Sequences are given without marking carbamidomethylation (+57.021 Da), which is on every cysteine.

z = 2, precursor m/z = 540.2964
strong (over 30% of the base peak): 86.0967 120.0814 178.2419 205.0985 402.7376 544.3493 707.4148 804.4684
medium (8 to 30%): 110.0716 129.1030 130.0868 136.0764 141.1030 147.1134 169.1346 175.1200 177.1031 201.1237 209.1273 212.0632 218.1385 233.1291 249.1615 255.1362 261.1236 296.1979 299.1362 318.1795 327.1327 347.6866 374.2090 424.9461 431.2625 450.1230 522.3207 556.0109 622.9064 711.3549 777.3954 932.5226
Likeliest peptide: FGAPYLLGGGK (confidence 0.99)
Modifications: none
Molecular formula: C52H78N12O13
Error: -2.7 ppm
Matched intensity: 71%
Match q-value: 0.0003
Neutral mass: 1078.578 Da
Peak labels: 86.0967 -> L/I immonium; 120.0814 -> F immonium; 129.1030 -> y1-H2O; 130.0868 -> y1-NH3; 136.0764 -> Y immonium; 147.1134 -> y1; 177.1031 -> a2; 205.0985 -> b2; 233.1291 -> internal PY-CO; 261.1236 -> internal PY; 318.1795 -> y4; 374.2090 -> internal PYL; 402.7376 -> y8++; 431.2625 -> y5; 544.3493 -> y6; 707.4148 -> y7; 804.4684 -> y8; 932.5226 -> y10

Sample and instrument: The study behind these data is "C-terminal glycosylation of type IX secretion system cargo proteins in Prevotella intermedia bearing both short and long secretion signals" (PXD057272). The sample originates from Prevotella intermedia ATCC 25611 = DSM 20706. Sample conditions: strain: ATCC 25611; medium: brain-heart infusion and tryptic soy broth with hemin, vitamin K and cysteine; time: 24 h growth. Digest: trypsin. The peptides were measured on Orbitrap Fusion Lumos.